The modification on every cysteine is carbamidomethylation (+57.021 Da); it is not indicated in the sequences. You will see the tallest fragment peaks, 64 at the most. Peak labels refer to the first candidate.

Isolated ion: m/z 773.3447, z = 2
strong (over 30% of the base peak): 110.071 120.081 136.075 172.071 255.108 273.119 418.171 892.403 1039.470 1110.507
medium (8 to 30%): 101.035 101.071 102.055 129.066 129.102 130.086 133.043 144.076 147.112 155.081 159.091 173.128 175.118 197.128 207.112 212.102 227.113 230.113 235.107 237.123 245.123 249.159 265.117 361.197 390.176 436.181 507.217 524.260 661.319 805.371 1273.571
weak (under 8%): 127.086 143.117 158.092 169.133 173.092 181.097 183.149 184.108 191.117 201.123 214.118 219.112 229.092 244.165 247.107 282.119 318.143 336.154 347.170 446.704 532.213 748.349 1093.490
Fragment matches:
101.04,b1
110.07,imm(H)
120.08,imm(F)
136.08,imm(Y)
144.08,a2
155.08,internal-AT-H2O
158.09,y1-NH3
159.09,imm(W)
172.07,b2
173.09,internal-AT
175.12,y1
191.12,internal-AF-CO
207.11,internal-YA-CO
219.11,internal-AF
235.11,internal-YA
237.12,internal-TY-CO
245.12,a3
247.11,internal-TY-H2O
255.11,b3-H2O
265.12,internal-TY
273.12,b3
282.12,internal-GSH
318.14,internal-ATY-H2O
336.15,internal-ATY
361.20,y2
418.17,b4-H2O
436.18,b4
446.70,y7++
507.22,b5
524.26,y3
661.32,y4
748.35,y5
805.37,y6
892.40,y7
1039.47,y8
1093.49,y9-NH3
1110.51,y9
1273.57,y10
First choice: [Carbamyl]-GATYAFSGSHYWR (fairly high, 90%)
PTMs: carbamylation on the N-terminus; Chemical formula: C71H92N20O20; Theoretical neutral mass: 1544.6797 Da; Error: -3.1 ppm; Bonds covered: 12 of 12; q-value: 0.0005; Protein match: Hemopexin (Hpx, P20059); Protein positions: 270-282; Observed mass: 1544.675 Da

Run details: Taxonomy: Rattus norvegicus. Experimental condition: method: nanoLC-MS/MS, data-dependent acquisition, label-free. Proteins were digested with trypsin.